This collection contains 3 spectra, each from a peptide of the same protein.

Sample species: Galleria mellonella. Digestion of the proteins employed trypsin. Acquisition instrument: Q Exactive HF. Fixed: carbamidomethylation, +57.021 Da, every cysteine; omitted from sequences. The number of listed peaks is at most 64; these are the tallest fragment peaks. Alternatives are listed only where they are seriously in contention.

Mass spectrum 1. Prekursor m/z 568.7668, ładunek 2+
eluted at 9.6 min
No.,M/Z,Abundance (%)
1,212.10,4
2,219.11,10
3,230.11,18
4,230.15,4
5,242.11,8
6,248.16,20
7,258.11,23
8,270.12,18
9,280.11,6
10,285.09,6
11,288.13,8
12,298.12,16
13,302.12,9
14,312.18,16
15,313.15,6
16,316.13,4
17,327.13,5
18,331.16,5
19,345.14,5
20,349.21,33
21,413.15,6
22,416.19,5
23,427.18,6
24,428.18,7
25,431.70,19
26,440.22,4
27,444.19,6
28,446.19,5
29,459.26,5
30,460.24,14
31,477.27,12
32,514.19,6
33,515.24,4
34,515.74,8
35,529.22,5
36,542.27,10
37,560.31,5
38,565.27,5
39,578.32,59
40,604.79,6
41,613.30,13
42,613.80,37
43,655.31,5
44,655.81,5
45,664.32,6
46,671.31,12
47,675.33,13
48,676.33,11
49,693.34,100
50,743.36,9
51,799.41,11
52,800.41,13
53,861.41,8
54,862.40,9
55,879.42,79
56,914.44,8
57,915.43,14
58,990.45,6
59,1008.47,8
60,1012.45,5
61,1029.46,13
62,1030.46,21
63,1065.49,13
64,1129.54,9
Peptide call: AGEWDTQTTK - secure, 99%
Fragment annotation: 230.11 (a3), 230.15 (y2-18), 248.16 (y2), 258.11 (b3), 288.13 (internal-EW-28), 298.12 (internal-EW-18), 302.12 (internal-WD), 313.15 (internal-TQT-18), 316.13 (internal-EW), 327.13 (internal-DTQ-18), 331.16 (internal-TQT), 345.14 (internal-DTQ), 349.21 (y3), 416.19 (a4), 431.70 (y7-17^2), 440.22 (y7^2), 444.19 (b4), 446.19 (internal-DTQT), 459.26 (y4-18), 460.24 (y4-17), 477.27 (y4), 578.32 (y5), 675.33 (y6-18), 693.34 (y6), 861.41 (y7-18), 862.40 (y7-17), 879.42 (y7), 990.45 (y8-18), 1008.47 (y8), 1065.49 (y9)
Likely also present: AFGTTPVDDKETEHR [z=3] - 219.11 (b2), 542.27 (y4), 671.31 (y5), 799.41 (y6), 914.44 (y7), 1029.46 (y8)

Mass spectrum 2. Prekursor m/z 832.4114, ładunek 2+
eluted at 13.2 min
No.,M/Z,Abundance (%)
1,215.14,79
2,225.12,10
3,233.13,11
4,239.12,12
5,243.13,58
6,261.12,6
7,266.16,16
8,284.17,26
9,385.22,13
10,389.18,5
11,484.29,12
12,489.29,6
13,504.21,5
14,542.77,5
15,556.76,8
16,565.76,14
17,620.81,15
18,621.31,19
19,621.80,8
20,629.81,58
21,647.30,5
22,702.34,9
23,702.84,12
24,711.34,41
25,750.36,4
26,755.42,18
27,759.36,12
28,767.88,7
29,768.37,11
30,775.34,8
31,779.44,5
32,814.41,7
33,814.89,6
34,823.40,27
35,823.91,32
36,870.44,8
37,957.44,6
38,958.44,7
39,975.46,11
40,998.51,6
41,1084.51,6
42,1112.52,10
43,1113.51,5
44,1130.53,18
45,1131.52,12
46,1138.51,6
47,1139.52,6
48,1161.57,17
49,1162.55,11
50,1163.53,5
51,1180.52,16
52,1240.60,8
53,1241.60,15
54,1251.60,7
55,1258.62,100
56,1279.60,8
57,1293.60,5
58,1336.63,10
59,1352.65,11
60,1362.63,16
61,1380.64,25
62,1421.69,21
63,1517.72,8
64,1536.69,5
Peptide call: EIYPYQDRDVTHK - secure, 99%
Fragment annotation: 215.14 (a2), 225.12 (b2-18), 233.13 (internal-YP-28), 239.12 (internal-TH), 243.13 (b2), 261.12 (internal-YP), 266.16 (y2-18), 284.17 (y2), 385.22 (y3), 389.18 (internal-PYQ), 484.29 (y4), 504.21 (internal-PYQD), 620.81 (y10-18^2), 621.31 (y10-17^2), 629.81 (y10^2), 702.34 (y11-18^2), 702.84 (y11-17^2), 711.34 (y11^2), 750.36 (b12-18^2), 755.42 (y6), 759.36 (b12^2), 767.88 (y12^2), 775.34 (internal-PYQDRD), 823.40 (precursor-18^2), 823.91 (precursor-17^2), 870.44 (y7), 998.51 (y8), 1161.57 (y9), 1180.52 (b9), 1240.60 (y10-18), 1241.60 (y10-17), 1251.60 (a10), 1258.62 (y10), 1279.60 (b10), 1352.65 (a11), 1362.63 (b11-18), 1380.64 (b11), 1421.69 (y11), 1517.72 (b12)

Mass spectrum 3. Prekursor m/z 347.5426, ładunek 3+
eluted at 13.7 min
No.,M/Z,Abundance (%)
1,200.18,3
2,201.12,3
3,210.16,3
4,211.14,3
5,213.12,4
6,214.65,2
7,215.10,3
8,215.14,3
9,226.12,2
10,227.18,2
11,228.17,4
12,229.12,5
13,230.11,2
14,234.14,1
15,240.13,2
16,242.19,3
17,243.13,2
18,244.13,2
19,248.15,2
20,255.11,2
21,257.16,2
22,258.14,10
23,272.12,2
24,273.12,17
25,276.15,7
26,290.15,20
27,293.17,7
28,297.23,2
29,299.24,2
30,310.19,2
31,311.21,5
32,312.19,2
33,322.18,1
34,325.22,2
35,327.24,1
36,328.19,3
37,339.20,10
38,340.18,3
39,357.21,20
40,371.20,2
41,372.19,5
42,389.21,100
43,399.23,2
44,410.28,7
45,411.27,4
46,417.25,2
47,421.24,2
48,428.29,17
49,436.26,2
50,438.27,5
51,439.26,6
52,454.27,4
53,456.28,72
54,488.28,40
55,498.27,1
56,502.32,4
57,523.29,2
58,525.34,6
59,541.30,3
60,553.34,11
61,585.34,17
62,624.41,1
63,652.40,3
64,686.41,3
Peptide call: KVEVPVVDR - secure, 99%
Fragment annotation: 200.18 (a2), 201.12 (internal-VE-28), 210.16 (b2-18), 211.14 (b2-17), 215.10 (internal-VD), 228.17 (b2), 229.12 (internal-VE), 273.12 (y2-17), 290.15 (y2), 293.17 (y5^2), 328.19 (internal-VEV), 339.20 (b3-18), 340.18 (b3-17), 357.21 (b3), 371.20 (y3-18), 372.19 (y3-17), 389.21 (y3), 428.29 (a4), 438.27 (b4-18), 439.26 (b4-17), 456.28 (b4), 488.28 (y4), 525.34 (a5), 553.34 (b5), 585.34 (y5), 624.41 (a6), 652.40 (b6)
Likely also present: LKDPSLLEK [z=3] - 242.19 (b2), 276.15 (y2), 454.27 (b4), 502.32 (y4), 541.30 (b5), 686.41 (y6)

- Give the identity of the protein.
  Phenoloxidase-activating factor 2 (LOC113510063, A0A6J1W8N1).

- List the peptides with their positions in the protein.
  AGEWDTQTTK (103-112), EIYPYQDRDVTHK (113-125), KVEVPVVDR (195-203).

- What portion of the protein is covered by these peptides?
  covered=32; length=303 residues; coverage=11%